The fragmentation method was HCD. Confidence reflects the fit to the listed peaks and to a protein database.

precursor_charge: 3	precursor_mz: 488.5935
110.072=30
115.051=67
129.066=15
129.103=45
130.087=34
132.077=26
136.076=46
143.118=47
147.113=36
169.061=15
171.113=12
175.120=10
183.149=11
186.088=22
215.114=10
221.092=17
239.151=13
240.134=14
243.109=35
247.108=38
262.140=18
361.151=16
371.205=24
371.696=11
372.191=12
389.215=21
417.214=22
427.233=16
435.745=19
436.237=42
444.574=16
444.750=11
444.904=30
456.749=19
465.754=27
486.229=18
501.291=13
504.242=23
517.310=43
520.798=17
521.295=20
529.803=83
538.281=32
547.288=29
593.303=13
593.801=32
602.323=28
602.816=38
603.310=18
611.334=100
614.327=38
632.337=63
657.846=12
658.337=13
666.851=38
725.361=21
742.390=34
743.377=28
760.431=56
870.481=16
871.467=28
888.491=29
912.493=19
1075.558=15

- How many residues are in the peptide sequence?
  It has 13 residues.

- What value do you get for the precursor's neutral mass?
  Evaluating 3 × (m/z − 1.00728) gives 1462.759 Da.

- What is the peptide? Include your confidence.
  GGQYGIQKDRVDK (prob. 99%)

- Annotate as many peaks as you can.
  y_10++ 611.334, y_9++ 529.803, b_2 115.051, y_5 632.337, y_6 760.431, internal GI-CO 143.118, immonium Y 136.076, y_1-H2O 129.103, y_4 517.310, y_7-NH3++ 436.237, y_5-H2O 614.327, y_11-NH3++ 666.851, y_10-NH3++ 602.816, y_1 147.113, b_3 243.109, y_1-NH3 130.087, y_7 888.491, y_10-H2O++ 602.323, y_7-NH3 871.467, internal DRV 371.205, internal GQ 186.088, y_9-H2O++ 13C 521.295, y_7-H2O++ 435.745, y_2 262.140, internal DRVD 486.229, y_9-H2O++ 520.798, internal YG 221.092, y_7-H2O 870.481, y_8++ 501.291, b_11-NH3++ 593.303, internal GI 171.113, internal QKD 372.191, y_7++ 444.750, a_3 215.114

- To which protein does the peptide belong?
  Hematopoietic lineage cell-specific protein (HCLS1, P14317), residues 195 to 207.

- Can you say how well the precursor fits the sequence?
  The theoretical value, m/z 488.5916, yields a relative error of +4.0 ppm.